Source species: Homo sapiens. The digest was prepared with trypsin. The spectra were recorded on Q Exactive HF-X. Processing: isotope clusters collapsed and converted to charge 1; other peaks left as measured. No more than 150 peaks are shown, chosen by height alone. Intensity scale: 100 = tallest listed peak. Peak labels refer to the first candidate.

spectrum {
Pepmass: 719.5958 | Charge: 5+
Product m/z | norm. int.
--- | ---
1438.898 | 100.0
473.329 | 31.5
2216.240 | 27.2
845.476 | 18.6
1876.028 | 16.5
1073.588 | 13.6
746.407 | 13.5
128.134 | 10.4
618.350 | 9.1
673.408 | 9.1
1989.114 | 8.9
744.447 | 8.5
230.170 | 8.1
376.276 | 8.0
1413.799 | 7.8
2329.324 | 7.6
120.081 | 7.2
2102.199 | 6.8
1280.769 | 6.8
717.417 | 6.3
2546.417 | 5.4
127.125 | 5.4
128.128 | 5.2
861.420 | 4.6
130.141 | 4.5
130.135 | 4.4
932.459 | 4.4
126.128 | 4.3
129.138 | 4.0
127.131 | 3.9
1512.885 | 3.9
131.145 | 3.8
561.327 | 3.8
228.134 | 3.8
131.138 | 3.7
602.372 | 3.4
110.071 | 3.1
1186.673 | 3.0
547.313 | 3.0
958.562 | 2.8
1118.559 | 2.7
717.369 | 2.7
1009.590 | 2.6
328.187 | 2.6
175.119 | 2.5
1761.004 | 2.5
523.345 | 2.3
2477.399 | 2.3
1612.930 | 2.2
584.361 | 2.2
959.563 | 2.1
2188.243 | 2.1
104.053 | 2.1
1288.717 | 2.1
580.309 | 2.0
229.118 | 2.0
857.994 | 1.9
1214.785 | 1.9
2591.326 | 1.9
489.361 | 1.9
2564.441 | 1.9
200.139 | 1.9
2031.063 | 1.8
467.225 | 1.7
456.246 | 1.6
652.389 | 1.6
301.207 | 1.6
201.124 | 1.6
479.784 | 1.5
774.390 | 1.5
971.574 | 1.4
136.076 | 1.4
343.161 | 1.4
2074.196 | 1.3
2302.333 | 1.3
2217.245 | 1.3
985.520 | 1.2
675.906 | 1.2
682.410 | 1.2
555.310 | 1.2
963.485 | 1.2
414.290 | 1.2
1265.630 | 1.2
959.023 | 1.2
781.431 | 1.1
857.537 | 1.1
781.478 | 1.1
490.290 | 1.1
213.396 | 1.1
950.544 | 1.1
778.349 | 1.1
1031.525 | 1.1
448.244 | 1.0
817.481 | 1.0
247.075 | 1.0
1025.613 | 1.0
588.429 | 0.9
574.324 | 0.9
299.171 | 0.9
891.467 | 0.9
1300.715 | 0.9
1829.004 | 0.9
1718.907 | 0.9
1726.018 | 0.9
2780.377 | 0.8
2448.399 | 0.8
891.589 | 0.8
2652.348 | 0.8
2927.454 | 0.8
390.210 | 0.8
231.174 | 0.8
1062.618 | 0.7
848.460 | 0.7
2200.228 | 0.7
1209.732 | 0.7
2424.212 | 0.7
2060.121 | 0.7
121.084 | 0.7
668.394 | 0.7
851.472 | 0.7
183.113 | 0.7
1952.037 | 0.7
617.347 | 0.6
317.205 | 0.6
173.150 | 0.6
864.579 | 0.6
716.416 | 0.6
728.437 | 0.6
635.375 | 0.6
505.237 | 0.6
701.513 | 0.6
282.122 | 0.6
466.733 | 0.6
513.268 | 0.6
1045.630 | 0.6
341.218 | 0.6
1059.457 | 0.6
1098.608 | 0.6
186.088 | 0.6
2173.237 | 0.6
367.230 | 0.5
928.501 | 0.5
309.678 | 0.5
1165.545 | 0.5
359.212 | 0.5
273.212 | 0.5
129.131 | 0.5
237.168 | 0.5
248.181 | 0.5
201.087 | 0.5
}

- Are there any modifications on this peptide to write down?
  The answer is yes: a TMT 6/10/11-plex tag on the N-terminus, a TMT 6/10/11-plex tag on K5 and a TMT 6/10/11-plex tag on K8.

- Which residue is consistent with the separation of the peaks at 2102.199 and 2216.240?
  The residue matching the gap of 114.041 is asparagine (N), residue mass 114.043.

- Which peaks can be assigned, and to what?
  * 175.119 = y1
* 467.225 = y3
* 580.309 = y4
* 717.369 = y5
* 774.390 = y6
* 861.420 = y7
* 932.459 = y8
* 466.733 = y8^2+
* 1031.525 = y9
* 1118.559 = y10
* 1265.630 = y11
* 1045.630 = b5
* 1288.717 = b7
* 1761.004 = b9
* 1876.028 = b10
* 1989.114 = b11
* 2102.199 = b12
* 2216.240 = b13
* 2329.324 = b14
* 2546.417 = b16-17
* 2074.196 = a12
* 2188.243 = a13
* 282.122 = internal-SGH
* 341.218 = internal-IIN
* 456.246 = internal-DIIN
* 110.071 = imm. H
* 120.081 = imm. F
* 136.076 = imm. Y
* 230.170 = whole tag
* 126.128 = reporter ion
* 127.125 = reporter ion
* 127.131 = reporter ion
* 128.128 = reporter ion
* 128.134 = reporter ion
* 129.131 = reporter ion
* 129.138 = reporter ion
* 130.135 = reporter ion
* 130.141 = reporter ion
* 131.138 = reporter ion
* 131.145 = reporter ion
* 121.084 = imm. F isotope
* 231.174 = whole tag isotope
* 2217.245 = b13 isotope

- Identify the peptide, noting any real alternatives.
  {"[TMT6plex]-TEEVK[TMT6plex]QDK[TMT6plex]DDIINIFSVASGHLYER": "firm, 99%"}

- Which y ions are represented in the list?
  y1, y3, y4, y5, y6, y7, y8, y9, y10 and y11.

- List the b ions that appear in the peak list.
  b5, b7, b9, b10, b11, b12, b13 and b14.

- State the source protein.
  UDP-glucose:glycoprotein glucosyltransferase 1 (UGGT1, Q9NYU2), residues 1245 to 1269.